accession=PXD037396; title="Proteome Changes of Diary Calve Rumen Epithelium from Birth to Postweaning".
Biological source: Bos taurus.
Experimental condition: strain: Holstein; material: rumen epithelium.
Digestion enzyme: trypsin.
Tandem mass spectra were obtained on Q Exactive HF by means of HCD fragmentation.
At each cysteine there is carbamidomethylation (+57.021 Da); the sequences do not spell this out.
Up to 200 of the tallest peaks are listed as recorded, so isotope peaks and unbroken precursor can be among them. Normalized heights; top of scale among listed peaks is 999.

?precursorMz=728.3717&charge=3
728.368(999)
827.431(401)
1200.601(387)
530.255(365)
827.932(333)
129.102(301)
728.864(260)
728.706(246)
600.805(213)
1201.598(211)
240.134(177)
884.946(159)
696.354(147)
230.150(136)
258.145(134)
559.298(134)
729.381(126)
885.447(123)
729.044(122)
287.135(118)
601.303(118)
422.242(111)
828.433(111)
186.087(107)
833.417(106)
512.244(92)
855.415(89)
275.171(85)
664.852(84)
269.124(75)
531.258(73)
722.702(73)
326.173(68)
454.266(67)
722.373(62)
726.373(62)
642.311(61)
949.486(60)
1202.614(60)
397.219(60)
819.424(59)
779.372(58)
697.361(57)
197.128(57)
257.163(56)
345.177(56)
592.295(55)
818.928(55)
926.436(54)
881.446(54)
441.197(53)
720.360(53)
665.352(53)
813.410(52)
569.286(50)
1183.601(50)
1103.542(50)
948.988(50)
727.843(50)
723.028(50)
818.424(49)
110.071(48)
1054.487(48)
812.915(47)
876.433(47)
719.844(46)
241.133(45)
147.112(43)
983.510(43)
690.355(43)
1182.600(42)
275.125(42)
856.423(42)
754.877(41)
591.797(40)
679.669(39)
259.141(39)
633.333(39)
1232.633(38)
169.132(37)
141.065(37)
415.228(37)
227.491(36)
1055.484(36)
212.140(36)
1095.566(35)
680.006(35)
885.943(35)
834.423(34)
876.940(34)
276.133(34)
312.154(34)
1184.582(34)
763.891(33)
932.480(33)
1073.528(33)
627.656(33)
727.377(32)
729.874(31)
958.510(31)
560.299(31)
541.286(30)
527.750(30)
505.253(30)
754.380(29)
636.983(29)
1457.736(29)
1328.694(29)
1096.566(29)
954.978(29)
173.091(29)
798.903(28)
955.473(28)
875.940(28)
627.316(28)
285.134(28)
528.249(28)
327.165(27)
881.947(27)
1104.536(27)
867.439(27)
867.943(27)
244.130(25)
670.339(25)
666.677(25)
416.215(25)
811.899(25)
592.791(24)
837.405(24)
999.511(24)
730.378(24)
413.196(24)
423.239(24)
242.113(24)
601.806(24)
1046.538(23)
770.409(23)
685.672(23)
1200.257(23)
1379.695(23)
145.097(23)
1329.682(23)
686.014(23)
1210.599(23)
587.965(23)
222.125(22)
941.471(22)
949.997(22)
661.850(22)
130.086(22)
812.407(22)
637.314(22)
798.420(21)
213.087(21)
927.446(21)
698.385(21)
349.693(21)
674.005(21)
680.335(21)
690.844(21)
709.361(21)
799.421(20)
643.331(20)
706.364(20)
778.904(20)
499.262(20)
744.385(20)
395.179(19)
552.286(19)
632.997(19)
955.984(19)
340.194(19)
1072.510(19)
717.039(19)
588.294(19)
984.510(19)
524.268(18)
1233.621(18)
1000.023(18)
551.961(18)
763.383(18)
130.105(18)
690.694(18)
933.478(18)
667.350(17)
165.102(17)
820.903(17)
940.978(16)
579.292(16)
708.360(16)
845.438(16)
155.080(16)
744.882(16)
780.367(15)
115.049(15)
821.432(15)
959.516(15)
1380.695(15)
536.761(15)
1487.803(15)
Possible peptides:
- GGATKDPVEKPGNVHHHFQK | 0.99
Modifications: none
Theoretical neutral mass: 2182.1032 Da
Precursor neutral mass: 2182.093 Da
Residues whose order the peaks leave open: none
Marked peaks: 110.071 -> immonium H | 115.049 -> b2 | 129.102 -> y1-H2O | 130.086 -> y1-NH3 | 130.105 -> y1-H2O iso1 | 145.097 -> int AT-CO | 147.112 -> y1 | 155.080 -> int PG | 169.132 -> int PV-CO | 173.091 -> int AT | 186.087 -> b3 | 197.128 -> int PV | 212.140 -> int TK-H2O | 213.087 -> int DP | 230.150 -> int TK | 244.130 -> int KD | 257.163 -> y2-H2O | 258.145 -> y2-NH3 | 259.141 -> a4 | 269.124 -> b4-H2O | 275.125 -> int HH | 275.171 -> y2 | 276.133 -> int FQ | 285.134 -> int HF | 287.135 -> b4 | 312.154 -> int DPV | 326.173 -> int PVE | 327.165 -> int TKD-H2O | 345.177 -> int TKD | 397.219 -> b5-H2O | 413.196 -> int HFQ | 415.228 -> b5 | 416.215 -> int ATKD | 422.242 -> y3 | 441.197 -> int DPVE | 454.266 -> int PVEK | 505.253 -> int PGNVH | 512.244 -> b6-H2O | 530.255 -> b6 | 531.258 -> b6 iso1 | 541.286 -> y4-H2O | 552.286 -> y9²⁺ | 559.298 -> y4 | 560.299 -> y4 iso1 | 592.295 -> y10-NH3²⁺ | 600.805 -> y10²⁺ | 601.303 -> y10²⁺ iso1 | 601.806 -> y10²⁺ iso2 | 627.316 -> b7 | 642.311 -> int PGNVHH | 664.852 -> y11²⁺ | 665.352 -> y11²⁺ iso1 | 666.677 -> y17³⁺ | 667.350 -> b14-NH3²⁺ | 690.355 -> y18³⁺ | 690.694 -> y18³⁺ iso1 | 696.354 -> y5 | 697.361 -> y5 iso1 | 698.385 -> a8 | 708.360 -> b8-H2O | 709.361 -> b8-NH3 | 720.360 -> y12-H2O²⁺ | 722.373 -> p-H2O³⁺ | 722.702 -> p-H2O³⁺ iso1 | 726.373 -> b8 | 727.377 -> b8 iso1 | 744.385 -> b15²⁺ | 744.882 -> b15²⁺ iso1 | 770.409 -> y13-NH3²⁺ | 778.904 -> y13²⁺ | 812.915 -> b16²⁺ | 813.410 -> b16²⁺ iso1 | 818.424 -> y14-H2O²⁺ | 818.928 -> y14-NH3²⁺ | 819.424 -> y14-NH3²⁺ iso1 | 827.431 -> y14²⁺ | 827.932 -> y14²⁺ iso1 | 828.433 -> y14²⁺ iso2 | 833.417 -> y6 | 834.423 -> y6 iso1 | 837.405 -> b9-H2O | 855.415 -> b9 | 856.423 -> b9 iso1 | 875.940 -> y15-H2O²⁺ | 876.433 -> y15-NH3²⁺ | 876.940 -> y15-NH3²⁺ iso1 | 881.446 -> b17²⁺ | 881.947 -> b17²⁺ iso1 | 884.946 -> y15²⁺ | 885.447 -> y15²⁺ iso1 | 885.943 -> y15²⁺ iso2 | 932.480 -> y7 | 933.478 -> y7 iso1 | 948.988 -> y16²⁺ | 949.486 -> y16²⁺ iso1 | 954.978 -> b18²⁺ | 955.473 -> b18²⁺ iso1 | 983.510 -> b10 | 984.510 -> b10 iso1 | 999.511 -> y17²⁺ | 1046.538 -> y8 | 1103.542 -> y9 | 1200.601 -> y10 | 1201.598 -> y10 iso1 | 1233.621 -> b13-H2O | 1328.694 -> y11 | 1457.736 -> y12